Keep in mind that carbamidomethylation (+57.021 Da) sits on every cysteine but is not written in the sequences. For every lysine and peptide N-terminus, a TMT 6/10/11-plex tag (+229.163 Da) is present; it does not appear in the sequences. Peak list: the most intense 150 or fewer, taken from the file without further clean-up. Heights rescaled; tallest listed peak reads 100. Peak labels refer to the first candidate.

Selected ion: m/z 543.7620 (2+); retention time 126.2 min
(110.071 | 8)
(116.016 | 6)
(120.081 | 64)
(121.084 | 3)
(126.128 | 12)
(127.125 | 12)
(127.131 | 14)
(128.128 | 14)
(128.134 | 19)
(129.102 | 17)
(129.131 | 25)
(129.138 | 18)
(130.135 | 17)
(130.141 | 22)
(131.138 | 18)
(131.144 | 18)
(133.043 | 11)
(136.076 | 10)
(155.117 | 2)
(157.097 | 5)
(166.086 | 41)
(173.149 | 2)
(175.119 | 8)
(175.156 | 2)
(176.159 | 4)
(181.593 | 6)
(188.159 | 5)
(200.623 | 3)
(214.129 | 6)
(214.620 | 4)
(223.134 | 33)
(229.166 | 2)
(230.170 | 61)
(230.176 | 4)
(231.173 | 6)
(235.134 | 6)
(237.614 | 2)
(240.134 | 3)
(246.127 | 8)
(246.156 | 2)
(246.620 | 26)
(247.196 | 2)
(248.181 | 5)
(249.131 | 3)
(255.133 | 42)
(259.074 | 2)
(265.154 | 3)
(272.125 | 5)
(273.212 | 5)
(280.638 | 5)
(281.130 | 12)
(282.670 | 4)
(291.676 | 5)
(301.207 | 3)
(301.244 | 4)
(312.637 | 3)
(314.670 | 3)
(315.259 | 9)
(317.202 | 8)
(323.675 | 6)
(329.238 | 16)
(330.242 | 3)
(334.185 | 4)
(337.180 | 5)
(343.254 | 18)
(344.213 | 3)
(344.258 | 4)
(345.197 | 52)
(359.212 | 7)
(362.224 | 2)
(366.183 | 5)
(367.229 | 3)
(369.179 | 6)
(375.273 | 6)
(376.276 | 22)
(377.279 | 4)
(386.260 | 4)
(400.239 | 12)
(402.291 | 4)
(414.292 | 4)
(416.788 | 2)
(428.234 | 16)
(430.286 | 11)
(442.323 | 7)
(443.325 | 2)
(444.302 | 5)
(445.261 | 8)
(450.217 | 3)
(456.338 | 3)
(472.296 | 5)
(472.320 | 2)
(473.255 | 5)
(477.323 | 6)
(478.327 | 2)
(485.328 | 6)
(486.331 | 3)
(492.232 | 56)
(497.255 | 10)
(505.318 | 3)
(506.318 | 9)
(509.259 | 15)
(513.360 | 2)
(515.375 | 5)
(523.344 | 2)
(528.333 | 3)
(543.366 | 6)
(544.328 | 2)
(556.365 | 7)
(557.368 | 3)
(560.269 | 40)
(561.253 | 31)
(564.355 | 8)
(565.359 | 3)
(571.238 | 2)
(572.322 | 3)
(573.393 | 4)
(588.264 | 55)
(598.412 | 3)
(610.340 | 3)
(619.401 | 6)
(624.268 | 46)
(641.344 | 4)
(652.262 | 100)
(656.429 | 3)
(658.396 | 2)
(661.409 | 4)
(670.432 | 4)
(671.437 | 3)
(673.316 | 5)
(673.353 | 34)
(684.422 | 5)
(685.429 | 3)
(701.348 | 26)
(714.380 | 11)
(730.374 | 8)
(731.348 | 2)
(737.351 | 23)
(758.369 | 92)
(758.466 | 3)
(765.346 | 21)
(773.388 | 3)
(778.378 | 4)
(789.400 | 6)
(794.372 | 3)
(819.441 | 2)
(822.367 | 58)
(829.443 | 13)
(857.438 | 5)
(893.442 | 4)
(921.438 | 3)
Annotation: 120.08 = imm F; 121.08 = imm F isotope; 126.13 = reporter ion; 127.13 = reporter ion; 127.13 = reporter ion; 128.13 = reporter ion; 128.13 = reporter ion; 129.13 = reporter ion; 129.14 = reporter ion; 130.14 = reporter ion; 130.14 = reporter ion; 131.14 = reporter ion; 131.14 = reporter ion; 133.04 = imm C(cam); 166.09 = y1; 230.17 = whole tag; 231.17 = whole tag isotope; 265.15 = y2; 317.20 = a1; 345.20 = b1; 428.23 = b2-CH4SO; 492.23 = b2; 588.26 = b3-CH4SO; 624.27 = a3; 652.26 = b3; 701.35 = b4-CH4SO; 737.35 = a4; 758.37 = b5-CH4SO; 765.35 = b4; 794.37 = a5; 822.37 = b5; 857.44 = b6-CH4SO; 893.44 = a6; 921.44 = b6
Possible peptides:
#1 DM[Oxidation]CIGVF [0.99]
Modified residues: oxidation on M2
Formula: C44[13C]4H76N9[15N]O14S2
Calculated mass: 1085.5088 Da
Mass error: +0.6 ppm
Intensity explained: 54%
Bond coverage: 6 of 6
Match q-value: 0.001
Organism: Sus scrofa
Neutral mass: 1085.509 Da
Order not fixed by the main ion series: none

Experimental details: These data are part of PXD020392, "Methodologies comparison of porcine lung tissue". Sampled organism(s): Sus scrofa domesticus. Recorded for this sample: material: lung tissue; tmt mix: control and hydrogen sulfide inhalation lung samples; fraction: fraction 4. Protein digestion was performed with trypsin. Setup: Orbitrap Fusion Lumos, HCD.